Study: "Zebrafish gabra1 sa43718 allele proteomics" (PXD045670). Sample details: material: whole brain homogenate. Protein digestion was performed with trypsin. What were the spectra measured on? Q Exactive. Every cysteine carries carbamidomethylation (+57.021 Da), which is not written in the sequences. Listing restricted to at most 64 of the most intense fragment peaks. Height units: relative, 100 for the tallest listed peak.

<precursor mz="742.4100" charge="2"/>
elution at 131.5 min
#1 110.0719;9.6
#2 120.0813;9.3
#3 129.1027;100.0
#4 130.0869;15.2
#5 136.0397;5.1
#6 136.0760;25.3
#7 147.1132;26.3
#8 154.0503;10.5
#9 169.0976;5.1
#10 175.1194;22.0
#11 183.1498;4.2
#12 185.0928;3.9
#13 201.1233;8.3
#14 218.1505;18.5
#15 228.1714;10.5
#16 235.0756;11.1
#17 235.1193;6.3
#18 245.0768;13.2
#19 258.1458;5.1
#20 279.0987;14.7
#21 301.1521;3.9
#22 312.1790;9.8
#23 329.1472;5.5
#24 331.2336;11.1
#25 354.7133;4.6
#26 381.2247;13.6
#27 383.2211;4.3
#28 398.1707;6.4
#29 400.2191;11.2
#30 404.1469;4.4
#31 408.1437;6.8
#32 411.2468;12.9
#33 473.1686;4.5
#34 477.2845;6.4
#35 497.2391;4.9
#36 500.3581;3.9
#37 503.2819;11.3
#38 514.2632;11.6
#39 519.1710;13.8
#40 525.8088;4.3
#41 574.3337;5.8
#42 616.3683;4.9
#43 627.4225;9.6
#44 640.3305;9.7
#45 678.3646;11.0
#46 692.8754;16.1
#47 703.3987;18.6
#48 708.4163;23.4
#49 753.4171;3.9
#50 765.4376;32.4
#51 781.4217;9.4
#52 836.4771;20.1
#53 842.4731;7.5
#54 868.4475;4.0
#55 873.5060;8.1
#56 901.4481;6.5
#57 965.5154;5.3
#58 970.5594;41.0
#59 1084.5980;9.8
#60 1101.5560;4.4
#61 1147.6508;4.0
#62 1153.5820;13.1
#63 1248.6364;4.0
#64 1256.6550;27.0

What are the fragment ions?
  147.1132 y1
  218.1505 y2
  331.2336 y3
  503.2819 y5
  616.3683 y6
  703.3987 y7
  873.5060 y9
  970.5594 y10
  1084.5980 y11
  1256.6550 y13
  692.8754 y14^2+
  228.1714 b2
  400.2191 b4
  514.2632 b5
  781.4217 b8
  868.4475 b9
  1153.5820 b12
  129.1027 y1-18
  130.0869 y1-17
  201.1233 y2-17
  497.2391 b5-17
  258.1458 GIS internal
  301.1521 KGD internal

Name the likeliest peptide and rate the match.
VKGDNPGISIGDIAK, firm

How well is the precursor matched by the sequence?
We calculate m/z 742.4094, so the error is +0.8 ppm.

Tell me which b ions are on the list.
b2, b4, b5, b8, b9 and b12.

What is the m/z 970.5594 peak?
The ion y10 accounts for m/z 970.5594: the last 10 residues (PGISIGDIAK), charge 1+.